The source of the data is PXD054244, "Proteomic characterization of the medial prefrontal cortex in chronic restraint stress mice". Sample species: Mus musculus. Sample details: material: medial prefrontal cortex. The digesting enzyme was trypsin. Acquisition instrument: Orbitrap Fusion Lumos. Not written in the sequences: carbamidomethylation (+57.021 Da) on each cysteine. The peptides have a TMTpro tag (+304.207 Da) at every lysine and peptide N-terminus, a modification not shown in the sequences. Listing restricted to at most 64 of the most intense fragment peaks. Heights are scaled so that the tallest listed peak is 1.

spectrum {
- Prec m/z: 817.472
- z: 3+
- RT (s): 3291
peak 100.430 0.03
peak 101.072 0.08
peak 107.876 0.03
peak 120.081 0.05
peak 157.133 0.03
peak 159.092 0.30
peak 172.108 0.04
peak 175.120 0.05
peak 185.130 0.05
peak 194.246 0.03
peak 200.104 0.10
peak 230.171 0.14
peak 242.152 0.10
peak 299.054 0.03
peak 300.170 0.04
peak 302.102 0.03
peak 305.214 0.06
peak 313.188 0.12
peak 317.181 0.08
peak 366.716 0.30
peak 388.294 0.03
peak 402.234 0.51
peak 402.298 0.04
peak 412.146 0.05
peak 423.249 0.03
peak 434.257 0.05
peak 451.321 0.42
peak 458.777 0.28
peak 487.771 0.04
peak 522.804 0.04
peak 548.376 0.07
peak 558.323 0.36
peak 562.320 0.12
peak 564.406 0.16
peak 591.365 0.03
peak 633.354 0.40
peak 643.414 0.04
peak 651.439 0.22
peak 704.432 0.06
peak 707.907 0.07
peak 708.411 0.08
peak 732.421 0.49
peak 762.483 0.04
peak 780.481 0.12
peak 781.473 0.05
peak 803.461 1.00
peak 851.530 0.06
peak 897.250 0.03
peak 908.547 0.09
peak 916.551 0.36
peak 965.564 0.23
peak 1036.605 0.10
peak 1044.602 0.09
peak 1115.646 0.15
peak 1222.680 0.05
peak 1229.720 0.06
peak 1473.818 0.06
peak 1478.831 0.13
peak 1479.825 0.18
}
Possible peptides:
- EQAVAIQALWAGGAESLK, probability 0.99
Mods: only the fixed ones
Theoretical neutral mass: 2449.3826 Da
Explained intensity: 63%
Bond coverage: 17 of 17
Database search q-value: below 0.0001
Measured neutral mass: 2449.394 Da
Stretches of unproven order: none
Fragment ions: imm Q 101.072 | internal AI-CO 157.133 | imm W 159.092 | internal QA-CO 172.108 | internal AI 185.130 | internal QA 200.104 | internal IQ 242.152 | internal LW 300.170 | whole tag 305.214 | internal AIQ 313.188 | b1 434.257 | y1 451.321 | b2 562.320 | y2 564.406 | b3 633.354 | y3 651.439 | a4 704.432 | b4 732.421 | y4 780.481 | b5 803.461 | y5 851.530 | y6 908.547 | b6 916.551 | y7 965.564 | y8 1036.605 | b7 1044.602 | b8 1115.646 | y9 1222.680